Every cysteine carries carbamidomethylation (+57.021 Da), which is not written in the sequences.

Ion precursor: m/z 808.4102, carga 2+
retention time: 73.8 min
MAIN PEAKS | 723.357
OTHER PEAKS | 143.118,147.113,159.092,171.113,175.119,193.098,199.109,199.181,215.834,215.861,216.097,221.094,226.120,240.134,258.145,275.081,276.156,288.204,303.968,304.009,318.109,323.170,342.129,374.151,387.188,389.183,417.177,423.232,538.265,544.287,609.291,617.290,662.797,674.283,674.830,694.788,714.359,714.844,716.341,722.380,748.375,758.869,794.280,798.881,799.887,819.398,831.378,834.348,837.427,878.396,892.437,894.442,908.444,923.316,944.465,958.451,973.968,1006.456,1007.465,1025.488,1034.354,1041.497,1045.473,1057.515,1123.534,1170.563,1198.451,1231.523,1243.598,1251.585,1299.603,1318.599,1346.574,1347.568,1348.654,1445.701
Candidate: VAPPQSQWLGFEEK 99%
Mods: none | Molecular formula: C75H110N18O22 | Calculated mass: 1614.8042 Da | Bonds covered: 10 of 13 | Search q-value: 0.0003 | Protein: Afadin (AFDN, A0A3Q1M9W3) | Organism: Bos taurus
Interpreted peaks:
a2	143.118
y1	147.113
W immonium	159.092
b2	171.113
internal QS	216.097
internal PQ	226.120
y2-18	258.145
y2	276.156
internal PPQ	323.170
y3-18	387.188
internal PPQSQ	538.265
y5	609.291
y10-18^2+	617.290
y11^2+	674.830
y12-18^2+	714.359
y12-17^2+	714.844
y6	722.380
y12^2+	723.357
y13^2+	758.869
precursor-17^2+	799.887
b8	894.442
y7	908.444
y9	1123.534
y10	1251.585
y11	1348.654
y12	1445.701

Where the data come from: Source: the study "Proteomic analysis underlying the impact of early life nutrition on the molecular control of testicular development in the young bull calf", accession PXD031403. The specimen is from Bos taurus. Recorded for this sample: material: testes parenchyma. The proteins were cleaved with trypsin. Precursors were fragmented using HCD; instrument: Q Exactive.